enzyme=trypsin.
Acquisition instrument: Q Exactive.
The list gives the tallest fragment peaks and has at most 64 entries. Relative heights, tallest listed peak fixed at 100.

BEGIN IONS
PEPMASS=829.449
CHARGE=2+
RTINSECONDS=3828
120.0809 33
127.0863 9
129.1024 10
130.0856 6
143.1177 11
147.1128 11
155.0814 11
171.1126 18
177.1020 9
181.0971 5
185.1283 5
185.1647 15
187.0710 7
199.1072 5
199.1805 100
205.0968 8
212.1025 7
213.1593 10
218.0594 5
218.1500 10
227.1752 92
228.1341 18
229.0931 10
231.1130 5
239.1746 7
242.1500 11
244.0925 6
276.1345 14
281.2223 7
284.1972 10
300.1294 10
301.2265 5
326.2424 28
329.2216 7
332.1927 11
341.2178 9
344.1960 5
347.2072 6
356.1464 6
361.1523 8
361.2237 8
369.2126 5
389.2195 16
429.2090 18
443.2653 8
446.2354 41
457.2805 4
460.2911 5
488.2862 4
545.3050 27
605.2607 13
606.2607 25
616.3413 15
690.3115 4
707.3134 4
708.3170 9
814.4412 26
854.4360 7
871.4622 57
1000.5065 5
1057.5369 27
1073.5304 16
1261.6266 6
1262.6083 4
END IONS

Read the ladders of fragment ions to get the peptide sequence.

Neutral precursor mass: 1656.883 Da, from m/z 829.449 at charge 2+.

Reading the y ions from the C-terminus, with water plus a proton (19.018) as the start:
y1 147.1128: +128.0950 = K
y2 218.1500: +71.0372 = A
y3 332.1927: +114.0427 = N
y4 446.2354: +114.0427 = N
y5 545.3050: +99.0696 = V
y6 616.3413: +71.0363 = A
y8 814.4412: +198.0999 = a gap consistent with P + T
y9 871.4622: +57.0210 = G
y10 1000.5065: +129.0443 = E
y11 1057.5369: +57.0304 = G
y13 1261.6266: +204.0897 = a gap consistent with F + G
End of the y ladder to MH+: 396.26 = an unread stretch

Series: b; read from: N-terminus; start: a proton (1.007):
b2 227.1752: +226.1679 = a mass that would fit L/I + L/I
b3 326.2424: +99.0672 = V

b 326.2424 plus y 1261.6266 differs from the neutral mass plus two protons by 71.03 = A

That gives <226.1679>VA<204.0897>GEG<198.0999>AVNNAK; these steps do not settle the rest.

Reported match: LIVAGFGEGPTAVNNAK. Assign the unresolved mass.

226.1679: LI, 226.168 by calculation
204.0897: GF, 204.090 by calculation
198.0999: PT, 198.100 by calculation
The whole peptide comes to 1656.884 Da, against 1656.883 measured.

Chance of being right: 0.99
Ions assigned:
120.0809 → Imm-F
127.0863 → int GP-CO
129.1024 → y1-H2O
130.0856 → y1-NH3
143.1177 → int VA-CO
147.1128 → y1
155.0814 → int GP
171.1126 → int VA
177.1020 → int GF-CO
181.0971 → int PT-H2O
185.1647 → int IV-CO
187.0710 → int GE
199.1072 → int PT
199.1805 → a2
205.0968 → int GF
213.1593 → int IV
218.1500 → y2
227.1752 → b2
228.1341 → int VAG
229.0931 → int NN
244.0925 → int GEG
276.1345 → int AGF
284.1972 → int IVA
300.1294 → int NNA
326.2424 → b3
332.1927 → y3
341.2178 → int IVAG
369.2126 → int PTAV
429.2090 → y4-NH3
446.2354 → y4
545.3050 → y5
616.3413 → y6
814.4412 → y8
854.4360 → y9-NH3
871.4622 → y9
1000.5065 → y10
1057.5369 → y11
1261.6266 → y13